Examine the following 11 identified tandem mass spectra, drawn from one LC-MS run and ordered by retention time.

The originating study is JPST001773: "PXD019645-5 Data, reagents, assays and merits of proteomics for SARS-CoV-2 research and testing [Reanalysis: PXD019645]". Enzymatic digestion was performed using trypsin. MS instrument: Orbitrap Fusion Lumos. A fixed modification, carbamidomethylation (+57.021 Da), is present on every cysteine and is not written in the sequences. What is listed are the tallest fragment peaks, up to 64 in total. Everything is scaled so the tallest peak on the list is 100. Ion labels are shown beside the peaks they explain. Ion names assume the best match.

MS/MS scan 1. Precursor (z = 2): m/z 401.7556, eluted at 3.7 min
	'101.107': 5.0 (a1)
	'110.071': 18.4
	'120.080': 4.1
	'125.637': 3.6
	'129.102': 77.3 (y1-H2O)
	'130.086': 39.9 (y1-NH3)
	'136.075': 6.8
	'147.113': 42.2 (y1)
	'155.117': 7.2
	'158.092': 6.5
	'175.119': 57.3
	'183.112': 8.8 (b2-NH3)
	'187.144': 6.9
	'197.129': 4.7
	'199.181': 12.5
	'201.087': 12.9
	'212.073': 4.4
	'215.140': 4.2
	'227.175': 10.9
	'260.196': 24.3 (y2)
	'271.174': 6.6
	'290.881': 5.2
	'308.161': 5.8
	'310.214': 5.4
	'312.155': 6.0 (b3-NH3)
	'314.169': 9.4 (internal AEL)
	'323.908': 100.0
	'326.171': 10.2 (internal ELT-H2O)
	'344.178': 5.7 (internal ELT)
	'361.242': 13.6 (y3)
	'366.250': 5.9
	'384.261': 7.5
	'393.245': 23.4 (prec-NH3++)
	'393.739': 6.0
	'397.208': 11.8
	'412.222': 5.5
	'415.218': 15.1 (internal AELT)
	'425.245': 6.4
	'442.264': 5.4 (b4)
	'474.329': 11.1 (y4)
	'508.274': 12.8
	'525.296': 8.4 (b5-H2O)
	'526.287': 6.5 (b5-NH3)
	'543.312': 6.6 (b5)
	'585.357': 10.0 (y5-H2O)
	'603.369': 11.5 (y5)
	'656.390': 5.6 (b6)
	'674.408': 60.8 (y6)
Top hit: KAELTLK
Confidence: near certain, 99%

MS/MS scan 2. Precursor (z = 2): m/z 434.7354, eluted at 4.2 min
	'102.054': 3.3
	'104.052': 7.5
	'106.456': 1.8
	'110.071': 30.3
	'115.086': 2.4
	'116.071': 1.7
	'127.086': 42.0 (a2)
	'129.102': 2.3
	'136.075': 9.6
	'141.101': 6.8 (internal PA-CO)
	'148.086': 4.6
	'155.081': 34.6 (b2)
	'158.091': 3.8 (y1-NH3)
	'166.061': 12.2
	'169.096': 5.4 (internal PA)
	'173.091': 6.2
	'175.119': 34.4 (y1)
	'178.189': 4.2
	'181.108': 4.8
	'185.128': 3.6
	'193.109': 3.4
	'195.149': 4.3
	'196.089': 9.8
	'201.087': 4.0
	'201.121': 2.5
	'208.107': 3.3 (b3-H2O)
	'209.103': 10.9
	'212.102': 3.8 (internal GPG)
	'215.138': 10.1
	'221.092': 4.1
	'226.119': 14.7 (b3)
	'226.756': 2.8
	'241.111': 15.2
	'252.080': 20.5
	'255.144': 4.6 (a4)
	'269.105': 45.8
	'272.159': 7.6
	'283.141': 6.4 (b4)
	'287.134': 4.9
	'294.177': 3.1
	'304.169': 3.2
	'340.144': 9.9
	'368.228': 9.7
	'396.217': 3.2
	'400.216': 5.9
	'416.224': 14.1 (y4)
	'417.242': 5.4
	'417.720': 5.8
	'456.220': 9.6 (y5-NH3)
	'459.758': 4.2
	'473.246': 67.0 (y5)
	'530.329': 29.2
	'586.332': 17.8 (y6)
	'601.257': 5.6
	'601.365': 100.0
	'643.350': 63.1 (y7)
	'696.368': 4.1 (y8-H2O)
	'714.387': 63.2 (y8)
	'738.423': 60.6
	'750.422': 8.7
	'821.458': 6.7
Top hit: GPAGLGPGSR
Confidence: near certain, 99%

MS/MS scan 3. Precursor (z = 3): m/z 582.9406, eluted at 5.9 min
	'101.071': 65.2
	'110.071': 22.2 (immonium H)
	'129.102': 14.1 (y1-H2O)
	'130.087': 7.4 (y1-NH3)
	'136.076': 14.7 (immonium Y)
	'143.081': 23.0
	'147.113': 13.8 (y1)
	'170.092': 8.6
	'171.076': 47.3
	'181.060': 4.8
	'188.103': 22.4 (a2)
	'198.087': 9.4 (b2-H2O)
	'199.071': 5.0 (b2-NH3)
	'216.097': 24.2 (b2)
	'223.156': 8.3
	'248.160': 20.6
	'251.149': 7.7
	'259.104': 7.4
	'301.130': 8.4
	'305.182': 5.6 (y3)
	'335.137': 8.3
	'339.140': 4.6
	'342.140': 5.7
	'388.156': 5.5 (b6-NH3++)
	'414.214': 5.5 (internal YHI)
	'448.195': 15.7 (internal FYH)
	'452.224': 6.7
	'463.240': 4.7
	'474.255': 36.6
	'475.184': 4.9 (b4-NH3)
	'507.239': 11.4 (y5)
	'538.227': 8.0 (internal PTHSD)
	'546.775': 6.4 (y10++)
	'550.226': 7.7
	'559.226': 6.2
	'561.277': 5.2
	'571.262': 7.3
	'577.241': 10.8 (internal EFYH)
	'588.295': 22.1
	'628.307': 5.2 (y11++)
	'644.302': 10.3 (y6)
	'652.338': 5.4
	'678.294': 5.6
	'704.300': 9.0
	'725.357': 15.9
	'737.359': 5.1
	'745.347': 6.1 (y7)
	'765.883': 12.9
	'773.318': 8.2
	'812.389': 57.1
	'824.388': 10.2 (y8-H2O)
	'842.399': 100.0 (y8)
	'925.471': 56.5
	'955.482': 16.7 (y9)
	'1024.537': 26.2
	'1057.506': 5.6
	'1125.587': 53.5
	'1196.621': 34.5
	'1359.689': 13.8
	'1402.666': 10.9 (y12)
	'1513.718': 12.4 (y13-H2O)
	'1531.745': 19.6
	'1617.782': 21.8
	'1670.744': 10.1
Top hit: NTEFYHIPTHSDASK
Confidence: near certain, 99%

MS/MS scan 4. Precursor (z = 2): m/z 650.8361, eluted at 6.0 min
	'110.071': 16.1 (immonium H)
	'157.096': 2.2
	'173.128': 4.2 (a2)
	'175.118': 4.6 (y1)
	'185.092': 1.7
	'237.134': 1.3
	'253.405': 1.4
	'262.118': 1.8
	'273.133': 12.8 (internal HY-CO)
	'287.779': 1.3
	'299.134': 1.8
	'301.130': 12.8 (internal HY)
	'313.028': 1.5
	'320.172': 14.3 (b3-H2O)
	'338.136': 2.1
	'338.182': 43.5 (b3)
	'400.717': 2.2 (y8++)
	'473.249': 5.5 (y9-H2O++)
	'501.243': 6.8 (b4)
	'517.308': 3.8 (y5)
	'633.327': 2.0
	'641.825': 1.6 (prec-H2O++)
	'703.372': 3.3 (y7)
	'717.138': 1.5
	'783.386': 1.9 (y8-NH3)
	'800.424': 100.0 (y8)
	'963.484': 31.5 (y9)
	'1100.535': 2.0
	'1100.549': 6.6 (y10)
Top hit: SIHYPGEAVATR
Confidence: near certain, 99%

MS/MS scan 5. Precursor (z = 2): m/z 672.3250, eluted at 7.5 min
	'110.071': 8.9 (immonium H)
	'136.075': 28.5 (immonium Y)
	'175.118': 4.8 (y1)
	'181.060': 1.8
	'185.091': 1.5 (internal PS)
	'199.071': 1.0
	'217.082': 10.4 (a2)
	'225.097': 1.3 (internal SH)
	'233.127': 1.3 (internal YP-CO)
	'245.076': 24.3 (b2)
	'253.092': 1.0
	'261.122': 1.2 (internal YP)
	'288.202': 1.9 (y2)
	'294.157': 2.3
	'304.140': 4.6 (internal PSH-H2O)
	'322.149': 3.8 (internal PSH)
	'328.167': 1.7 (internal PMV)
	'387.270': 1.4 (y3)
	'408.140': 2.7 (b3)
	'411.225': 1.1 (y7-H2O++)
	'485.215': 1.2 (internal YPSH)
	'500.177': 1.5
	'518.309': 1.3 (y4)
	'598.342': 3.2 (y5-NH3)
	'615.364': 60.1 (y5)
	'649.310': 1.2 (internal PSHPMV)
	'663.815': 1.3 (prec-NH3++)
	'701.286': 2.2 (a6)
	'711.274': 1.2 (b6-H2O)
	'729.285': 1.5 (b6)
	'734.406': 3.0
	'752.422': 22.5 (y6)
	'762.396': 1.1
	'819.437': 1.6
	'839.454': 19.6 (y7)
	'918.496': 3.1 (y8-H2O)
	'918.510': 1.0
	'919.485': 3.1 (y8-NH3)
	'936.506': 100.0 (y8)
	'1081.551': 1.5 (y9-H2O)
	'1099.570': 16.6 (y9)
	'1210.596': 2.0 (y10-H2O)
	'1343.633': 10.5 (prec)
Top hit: DEYPSHPMVLR
Confidence: near certain, 99%

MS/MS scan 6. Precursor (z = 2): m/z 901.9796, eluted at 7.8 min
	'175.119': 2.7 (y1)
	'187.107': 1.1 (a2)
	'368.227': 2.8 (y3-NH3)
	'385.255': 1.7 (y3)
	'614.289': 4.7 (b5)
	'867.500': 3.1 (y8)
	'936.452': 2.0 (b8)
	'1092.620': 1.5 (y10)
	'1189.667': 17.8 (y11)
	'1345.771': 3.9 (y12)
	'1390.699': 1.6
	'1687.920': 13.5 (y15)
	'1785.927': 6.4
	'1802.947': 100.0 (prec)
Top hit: DVNERPPQPQASVPLR
Confidence: very likely, 90%

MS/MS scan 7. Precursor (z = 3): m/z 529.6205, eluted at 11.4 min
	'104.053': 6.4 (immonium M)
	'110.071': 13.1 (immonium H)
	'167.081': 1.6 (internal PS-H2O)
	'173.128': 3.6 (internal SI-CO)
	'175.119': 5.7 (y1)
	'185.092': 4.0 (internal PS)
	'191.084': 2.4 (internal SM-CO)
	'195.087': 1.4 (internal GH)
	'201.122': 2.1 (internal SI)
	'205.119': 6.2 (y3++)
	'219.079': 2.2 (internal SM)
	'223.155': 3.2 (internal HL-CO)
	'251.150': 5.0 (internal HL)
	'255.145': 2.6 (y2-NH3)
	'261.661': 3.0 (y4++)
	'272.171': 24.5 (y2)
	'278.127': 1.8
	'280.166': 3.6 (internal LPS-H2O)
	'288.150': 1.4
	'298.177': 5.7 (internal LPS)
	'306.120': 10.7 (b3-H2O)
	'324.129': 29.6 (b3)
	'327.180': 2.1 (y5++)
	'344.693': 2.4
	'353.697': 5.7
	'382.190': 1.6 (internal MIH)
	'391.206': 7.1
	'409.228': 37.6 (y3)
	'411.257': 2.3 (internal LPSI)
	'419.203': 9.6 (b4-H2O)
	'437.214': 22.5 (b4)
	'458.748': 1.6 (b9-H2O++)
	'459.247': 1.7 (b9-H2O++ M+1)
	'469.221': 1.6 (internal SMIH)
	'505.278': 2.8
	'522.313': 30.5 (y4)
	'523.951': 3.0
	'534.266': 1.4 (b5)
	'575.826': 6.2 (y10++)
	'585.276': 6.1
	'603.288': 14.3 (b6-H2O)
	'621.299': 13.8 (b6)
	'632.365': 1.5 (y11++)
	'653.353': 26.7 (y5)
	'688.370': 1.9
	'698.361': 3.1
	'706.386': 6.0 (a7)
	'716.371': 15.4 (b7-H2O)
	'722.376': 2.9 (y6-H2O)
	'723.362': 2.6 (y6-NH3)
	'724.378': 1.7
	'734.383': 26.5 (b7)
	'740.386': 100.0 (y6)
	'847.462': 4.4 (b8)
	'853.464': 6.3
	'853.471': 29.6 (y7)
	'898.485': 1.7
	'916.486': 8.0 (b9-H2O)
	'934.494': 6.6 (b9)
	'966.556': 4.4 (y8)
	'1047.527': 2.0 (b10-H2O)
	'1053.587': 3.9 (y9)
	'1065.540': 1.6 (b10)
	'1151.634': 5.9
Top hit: EGHLPSILSMIHPR
Confidence: near certain, 99%

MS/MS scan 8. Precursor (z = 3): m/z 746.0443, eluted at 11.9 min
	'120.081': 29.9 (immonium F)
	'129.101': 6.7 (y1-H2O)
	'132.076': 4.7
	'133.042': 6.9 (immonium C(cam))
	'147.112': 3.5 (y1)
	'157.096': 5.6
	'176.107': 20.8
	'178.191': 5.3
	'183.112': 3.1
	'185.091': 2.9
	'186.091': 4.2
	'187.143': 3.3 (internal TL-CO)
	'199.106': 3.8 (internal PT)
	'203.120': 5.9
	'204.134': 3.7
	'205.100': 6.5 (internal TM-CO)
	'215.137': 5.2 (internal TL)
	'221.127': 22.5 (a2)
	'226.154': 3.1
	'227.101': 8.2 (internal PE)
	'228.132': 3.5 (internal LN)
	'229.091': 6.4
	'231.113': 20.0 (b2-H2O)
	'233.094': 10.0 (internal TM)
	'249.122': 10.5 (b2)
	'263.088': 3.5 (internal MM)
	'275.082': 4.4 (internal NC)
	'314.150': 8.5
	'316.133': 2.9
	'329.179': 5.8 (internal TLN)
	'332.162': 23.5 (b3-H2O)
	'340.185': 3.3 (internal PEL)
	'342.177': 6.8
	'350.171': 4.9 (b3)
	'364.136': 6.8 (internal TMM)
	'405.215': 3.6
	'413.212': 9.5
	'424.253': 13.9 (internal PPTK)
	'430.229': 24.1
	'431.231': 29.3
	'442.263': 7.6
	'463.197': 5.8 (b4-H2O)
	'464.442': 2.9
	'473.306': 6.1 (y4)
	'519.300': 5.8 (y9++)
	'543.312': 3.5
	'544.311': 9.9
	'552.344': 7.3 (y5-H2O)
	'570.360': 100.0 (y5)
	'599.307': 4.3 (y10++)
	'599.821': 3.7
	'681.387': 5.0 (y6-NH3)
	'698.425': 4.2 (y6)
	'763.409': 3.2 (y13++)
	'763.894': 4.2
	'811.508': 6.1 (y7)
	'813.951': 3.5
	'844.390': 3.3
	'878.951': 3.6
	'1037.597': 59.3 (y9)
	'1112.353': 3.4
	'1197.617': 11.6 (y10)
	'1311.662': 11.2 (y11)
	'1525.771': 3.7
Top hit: FTTMMVTLNCPELQPPTKK
Confidence: near certain, 99%

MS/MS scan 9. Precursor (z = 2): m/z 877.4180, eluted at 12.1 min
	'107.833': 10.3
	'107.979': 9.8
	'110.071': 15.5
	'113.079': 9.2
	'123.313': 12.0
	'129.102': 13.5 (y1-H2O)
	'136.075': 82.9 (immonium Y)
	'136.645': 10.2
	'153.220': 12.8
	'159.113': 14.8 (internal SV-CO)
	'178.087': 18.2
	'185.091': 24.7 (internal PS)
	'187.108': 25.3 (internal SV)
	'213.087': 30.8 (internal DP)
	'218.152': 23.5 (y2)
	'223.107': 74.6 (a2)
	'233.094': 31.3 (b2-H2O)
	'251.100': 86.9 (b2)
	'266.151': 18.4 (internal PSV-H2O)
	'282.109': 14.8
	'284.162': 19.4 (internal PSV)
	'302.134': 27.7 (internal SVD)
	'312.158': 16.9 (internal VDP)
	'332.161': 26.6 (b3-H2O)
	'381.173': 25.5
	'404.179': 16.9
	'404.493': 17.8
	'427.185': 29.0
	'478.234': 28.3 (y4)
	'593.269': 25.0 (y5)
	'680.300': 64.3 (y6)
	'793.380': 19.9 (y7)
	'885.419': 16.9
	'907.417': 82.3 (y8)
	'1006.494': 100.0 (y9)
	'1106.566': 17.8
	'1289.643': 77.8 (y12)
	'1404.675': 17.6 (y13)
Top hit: YSVDPSVVNISDEMAK
Confidence: near certain, 99%

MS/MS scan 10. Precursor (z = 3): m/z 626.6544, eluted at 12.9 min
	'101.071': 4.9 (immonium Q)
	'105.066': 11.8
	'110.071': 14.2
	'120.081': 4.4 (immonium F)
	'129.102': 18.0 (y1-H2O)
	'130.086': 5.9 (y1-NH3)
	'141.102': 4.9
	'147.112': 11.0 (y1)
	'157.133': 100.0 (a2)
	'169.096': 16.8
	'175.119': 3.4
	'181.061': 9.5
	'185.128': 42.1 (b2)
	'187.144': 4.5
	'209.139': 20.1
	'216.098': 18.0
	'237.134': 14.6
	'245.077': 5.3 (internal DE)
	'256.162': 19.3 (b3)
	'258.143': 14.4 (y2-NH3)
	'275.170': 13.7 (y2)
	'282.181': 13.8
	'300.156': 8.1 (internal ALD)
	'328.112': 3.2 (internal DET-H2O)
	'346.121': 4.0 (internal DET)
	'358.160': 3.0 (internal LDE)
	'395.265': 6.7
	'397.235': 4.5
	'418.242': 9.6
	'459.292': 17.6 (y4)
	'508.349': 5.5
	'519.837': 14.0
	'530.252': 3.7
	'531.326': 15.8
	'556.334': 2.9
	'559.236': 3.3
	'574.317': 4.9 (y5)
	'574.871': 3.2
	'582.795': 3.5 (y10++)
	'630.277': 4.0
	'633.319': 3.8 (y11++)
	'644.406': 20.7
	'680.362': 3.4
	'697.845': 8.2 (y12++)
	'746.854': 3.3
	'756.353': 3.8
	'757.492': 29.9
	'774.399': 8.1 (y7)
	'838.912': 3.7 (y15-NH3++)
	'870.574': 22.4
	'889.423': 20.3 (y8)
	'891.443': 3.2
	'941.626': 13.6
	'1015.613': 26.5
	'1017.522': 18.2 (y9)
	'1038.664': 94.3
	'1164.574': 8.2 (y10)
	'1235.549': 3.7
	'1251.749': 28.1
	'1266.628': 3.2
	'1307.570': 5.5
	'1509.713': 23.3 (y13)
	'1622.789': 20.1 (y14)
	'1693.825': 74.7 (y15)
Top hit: ALALDETFKDAEDALQK
Confidence: near certain, 99%

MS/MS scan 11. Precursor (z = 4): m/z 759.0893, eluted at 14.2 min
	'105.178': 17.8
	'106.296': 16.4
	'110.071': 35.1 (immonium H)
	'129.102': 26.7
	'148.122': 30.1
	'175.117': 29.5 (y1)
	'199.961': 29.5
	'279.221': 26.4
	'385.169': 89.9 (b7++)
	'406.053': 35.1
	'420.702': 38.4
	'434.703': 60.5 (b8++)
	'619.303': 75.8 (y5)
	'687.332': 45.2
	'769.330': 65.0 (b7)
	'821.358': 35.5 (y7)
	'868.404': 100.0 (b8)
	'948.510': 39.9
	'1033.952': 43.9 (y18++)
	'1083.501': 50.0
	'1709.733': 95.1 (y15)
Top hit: DLGHAQM[Oxidation]VVDELFSSHSDLDSDSELDR
Confidence: very likely, 90%